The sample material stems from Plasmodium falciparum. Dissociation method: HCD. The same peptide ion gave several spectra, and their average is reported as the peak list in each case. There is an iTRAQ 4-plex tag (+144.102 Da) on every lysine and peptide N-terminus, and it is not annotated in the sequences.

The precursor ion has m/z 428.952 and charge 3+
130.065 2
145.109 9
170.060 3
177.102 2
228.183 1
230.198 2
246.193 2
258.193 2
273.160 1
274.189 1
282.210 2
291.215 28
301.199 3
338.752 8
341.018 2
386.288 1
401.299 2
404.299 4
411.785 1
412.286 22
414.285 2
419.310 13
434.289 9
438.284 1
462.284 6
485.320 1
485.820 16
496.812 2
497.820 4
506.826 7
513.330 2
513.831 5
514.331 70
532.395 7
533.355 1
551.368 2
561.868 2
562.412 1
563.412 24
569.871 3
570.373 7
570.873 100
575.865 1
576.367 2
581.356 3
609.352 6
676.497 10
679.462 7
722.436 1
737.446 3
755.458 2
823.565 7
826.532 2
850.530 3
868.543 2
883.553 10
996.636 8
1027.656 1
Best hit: LGFFIKK, probability 99%
Formula: C56[13C]9H105N12[15N]3O11
Assignments: 291.215 [y1], 563.412 [y2], 282.210 [y2 2+], 676.497 [y3], 338.752 [y3 2+], 823.565 [y4], 412.286 [y4 2+], 485.820 [y5 2+], 1027.656 [y6], 514.331 [y6 2+], 258.193 [b1], 462.284 [b3], 609.352 [b4], 722.436 [b5], 497.820 [b6 2+], 274.189 [y1-NH3], 230.198 [a1], 434.289 [a3], 581.356 [a4], 386.288 [internal IK], 533.355 [internal FIK], 145.109 [whole tag]